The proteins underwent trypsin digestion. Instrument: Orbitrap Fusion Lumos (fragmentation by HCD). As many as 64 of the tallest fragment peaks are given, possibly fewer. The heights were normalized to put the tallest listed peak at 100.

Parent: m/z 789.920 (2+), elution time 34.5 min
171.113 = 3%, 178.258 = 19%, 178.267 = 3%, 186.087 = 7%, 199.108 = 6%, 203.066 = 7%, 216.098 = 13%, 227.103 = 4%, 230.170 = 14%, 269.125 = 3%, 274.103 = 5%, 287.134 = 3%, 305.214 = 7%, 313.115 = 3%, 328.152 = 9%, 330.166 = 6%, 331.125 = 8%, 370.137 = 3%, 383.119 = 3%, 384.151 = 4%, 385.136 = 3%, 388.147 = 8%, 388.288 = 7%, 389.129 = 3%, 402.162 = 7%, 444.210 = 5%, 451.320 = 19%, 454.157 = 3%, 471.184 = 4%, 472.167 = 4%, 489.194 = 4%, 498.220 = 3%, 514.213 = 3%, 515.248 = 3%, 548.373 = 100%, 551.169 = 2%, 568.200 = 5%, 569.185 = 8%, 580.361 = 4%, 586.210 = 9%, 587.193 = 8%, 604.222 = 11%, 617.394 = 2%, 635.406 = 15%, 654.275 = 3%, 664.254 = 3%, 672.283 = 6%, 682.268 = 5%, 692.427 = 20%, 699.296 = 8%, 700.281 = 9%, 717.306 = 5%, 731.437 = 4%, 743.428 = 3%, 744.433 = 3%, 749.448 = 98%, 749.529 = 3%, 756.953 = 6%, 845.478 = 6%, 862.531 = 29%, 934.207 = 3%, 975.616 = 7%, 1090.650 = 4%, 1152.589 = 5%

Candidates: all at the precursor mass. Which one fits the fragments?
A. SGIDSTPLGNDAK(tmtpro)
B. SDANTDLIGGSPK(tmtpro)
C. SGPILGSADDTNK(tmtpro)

Result: B, SDANTDLIGGSPK(tmtpro). Matches among the b and y ions: 1 for A, 14 for B and 1 for C.

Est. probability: 99%
Peak annotations: IG internal = 171.113, AN internal = 186.087, b2 = 203.066, NT internal = 216.098, ANT-H2O internal = 269.125, b3 = 274.103, ANT internal = 287.134, whole tag = 305.214, NTD-H2O internal = 313.115, TDL internal = 330.166, NTD internal = 331.125, b4-H2O = 370.137, b4 = 388.147, DANT internal = 402.162, NTDL internal = 444.210, y1 = 451.320, b5-H2O = 471.184, b5-NH3 = 472.167, b5 = 489.194, y2 = 548.373, b6-H2O = 586.210, b6-NH3 = 587.193, b6 = 604.222, y3-H2O = 617.394, y3 = 635.406, y4 = 692.427, b7-H2O = 699.296, b7-NH3 = 700.281, b7 = 717.306, y5-H2O = 731.437, y5 = 749.448, y6 = 862.531, y7 = 975.616, y8 = 1090.650